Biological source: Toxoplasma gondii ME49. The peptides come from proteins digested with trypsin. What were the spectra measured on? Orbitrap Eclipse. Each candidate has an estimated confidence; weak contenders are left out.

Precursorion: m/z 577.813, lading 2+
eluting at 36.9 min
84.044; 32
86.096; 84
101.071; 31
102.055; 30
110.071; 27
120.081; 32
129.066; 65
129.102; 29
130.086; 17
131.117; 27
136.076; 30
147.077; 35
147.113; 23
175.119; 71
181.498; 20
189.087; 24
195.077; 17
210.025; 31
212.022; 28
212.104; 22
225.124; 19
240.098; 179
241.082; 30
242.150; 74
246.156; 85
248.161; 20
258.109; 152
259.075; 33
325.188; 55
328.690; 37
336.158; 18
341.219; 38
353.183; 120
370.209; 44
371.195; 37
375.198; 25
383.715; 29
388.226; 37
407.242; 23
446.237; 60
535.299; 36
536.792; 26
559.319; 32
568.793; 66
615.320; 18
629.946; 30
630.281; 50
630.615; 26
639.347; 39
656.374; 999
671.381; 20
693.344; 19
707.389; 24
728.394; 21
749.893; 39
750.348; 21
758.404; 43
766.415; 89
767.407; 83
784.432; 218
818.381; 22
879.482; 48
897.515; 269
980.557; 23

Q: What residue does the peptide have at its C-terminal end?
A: Arginine (R).

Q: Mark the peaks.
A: 175.119 = y1 +R | 246.156 = y2 +A | 375.198 = y3 +E | 446.237 = y4 +A | 559.319 = y5 +L | 656.374 = y6 +P | 328.690 = y6^2+ | 784.432 = y7 +Q | 897.515 = y8 +L | 258.109 = b2 +EQ | 371.195 = b3 +L | 639.347 = y6-NH3 | 766.415 = y7-H2O | 767.407 = y7-NH3 | 383.715 = y7-H2O^2+ | 240.098 = b2-H2O | 241.082 = b2-NH3 | 353.183 = b3-H2O | 102.055 = a1 | 242.150 = int(QL) | 370.209 = int(QLQ) | 84.044 = imm. E-H2O | 86.096 = imm. L/I | 101.071 = imm. Q

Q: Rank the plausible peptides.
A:
- EQLQPLAEAR	firm, 99%

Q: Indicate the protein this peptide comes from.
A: ER membrane protein complex subunit 3 (TGME49_230100, A0A125YFK0), residues 203 to 212.

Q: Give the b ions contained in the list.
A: b2 and b3.

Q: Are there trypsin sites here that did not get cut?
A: No site was missed.

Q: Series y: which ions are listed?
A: y1, y2, y3, y4, y5, y6, y7 and y8.